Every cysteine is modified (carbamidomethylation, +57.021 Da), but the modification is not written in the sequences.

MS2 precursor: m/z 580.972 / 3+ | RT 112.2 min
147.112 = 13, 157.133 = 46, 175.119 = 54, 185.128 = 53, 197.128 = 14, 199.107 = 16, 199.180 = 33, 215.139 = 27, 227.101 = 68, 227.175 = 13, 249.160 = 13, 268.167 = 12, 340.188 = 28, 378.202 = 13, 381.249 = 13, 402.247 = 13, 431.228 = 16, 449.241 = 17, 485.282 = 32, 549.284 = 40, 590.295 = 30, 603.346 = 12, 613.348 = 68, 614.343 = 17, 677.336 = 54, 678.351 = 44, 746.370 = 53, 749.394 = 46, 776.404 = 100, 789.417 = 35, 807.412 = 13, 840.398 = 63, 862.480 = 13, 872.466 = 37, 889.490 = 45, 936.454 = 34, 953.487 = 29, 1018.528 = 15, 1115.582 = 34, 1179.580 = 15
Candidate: LAITYPEIYQM(ox)QVR
Certainty: 99%
Elemental formula: C79H125N19O23S | Explained intensity: 57% | Source protein: Pyruvate, phosphate dikinase (B9G79_12955, A0A1Z3NAB0) | Residues: 696-709 | Protein's organism: Bdellovibrio bacteriovorus | Precursor neutral mass: 1739.894 Da | Order taken from the database: L1-A2, I3-Y5, P6-E7, Q12-V13
Fragment matches:
| m/z | ion |
|---|---|
| 175.119 | y1+ +R |
| 402.247 | y3+ +QV |
| 549.284 | y4+ +M(ox) |
| 677.336 | y5+ +Q |
| 840.398 | y6+ +Y |
| 953.487 | y7+ +I |
| 1179.580 | y9+ +PE |
| 590.295 | y9++ |
| 185.128 | b2+ +LA |
| 485.282 | y4-CH4SO+ |
| 776.404 | y6-CH4SO+ |
| 889.490 | y7-CH4SO+ |
| 936.454 | y7-NH3+ |
| 1018.528 | y8-CH4SO+ |
| 1115.582 | y9-CH4SO+ |
| 381.249 | b4-H2O+ |
| 157.133 | a2+ |
| 340.188 | PEI internal |
| 378.202 | ITY internal |
| 449.241 | AITY internal |

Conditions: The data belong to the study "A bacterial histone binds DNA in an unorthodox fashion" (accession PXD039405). Conditions of this sample: organism: Bdellovibrio bacteriovorus; material: cells; extract: whole cell extract; method: Q Exactive, HCD, 120 min gradient. The digest was prepared with trypsin. The spectra were recorded with HCD fragmentation.